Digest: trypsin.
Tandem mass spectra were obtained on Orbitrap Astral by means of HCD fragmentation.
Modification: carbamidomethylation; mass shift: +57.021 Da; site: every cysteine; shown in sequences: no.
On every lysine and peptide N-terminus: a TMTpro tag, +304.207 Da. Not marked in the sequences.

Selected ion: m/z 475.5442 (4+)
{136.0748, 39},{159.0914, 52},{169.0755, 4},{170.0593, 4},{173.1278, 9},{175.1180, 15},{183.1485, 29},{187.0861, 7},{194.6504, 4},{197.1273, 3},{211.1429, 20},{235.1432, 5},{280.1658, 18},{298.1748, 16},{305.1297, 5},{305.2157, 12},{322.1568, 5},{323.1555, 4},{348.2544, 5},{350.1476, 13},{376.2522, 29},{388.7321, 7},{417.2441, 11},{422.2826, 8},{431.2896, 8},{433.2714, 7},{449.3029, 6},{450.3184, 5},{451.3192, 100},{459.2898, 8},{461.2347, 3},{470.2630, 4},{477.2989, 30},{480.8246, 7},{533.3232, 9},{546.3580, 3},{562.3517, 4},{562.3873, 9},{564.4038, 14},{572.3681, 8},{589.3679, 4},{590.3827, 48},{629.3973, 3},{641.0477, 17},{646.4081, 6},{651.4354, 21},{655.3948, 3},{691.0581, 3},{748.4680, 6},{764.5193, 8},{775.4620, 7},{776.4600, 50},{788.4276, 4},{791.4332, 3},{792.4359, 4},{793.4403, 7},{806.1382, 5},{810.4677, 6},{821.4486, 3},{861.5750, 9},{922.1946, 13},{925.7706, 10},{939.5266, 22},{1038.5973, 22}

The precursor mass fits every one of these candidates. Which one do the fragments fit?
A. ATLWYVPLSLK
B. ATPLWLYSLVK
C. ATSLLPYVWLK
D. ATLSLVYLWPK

A, ATLWYVPLSLK.

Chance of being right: 99%
Ions assigned: 451.3192 y1 +K, 564.4038 y2 +L, 651.4354 y3 +S, 764.5193 y4 +L, 861.5750 y5 +P, 431.2896 y5++, 480.8246 y6++ +V, 562.3517 y7++ +Y, 655.3948 y8++ +W, 376.2522 b1 +A, 477.2989 b2 +T, 590.3827 b3 +L, 776.4600 b4 +W, 939.5266 b5 +Y, 1038.5973 b6 +V, 422.2826 y5-H2O++, 459.2898 b2-H2O, 572.3681 b3-H2O, 348.2544 a1, 449.3029 a2, 562.3873 a3, 748.4680 a4, 183.1485 int(PL-CO), 197.1273 int(VP), 211.1429 int(PL), 280.1658 int(PLS-H2O), 298.1748 int(PLS), 322.1568 int(WY-CO), 350.1476 int(WY), 136.0748 immonium Y, 159.0914 immonium W, 305.2157 tag ion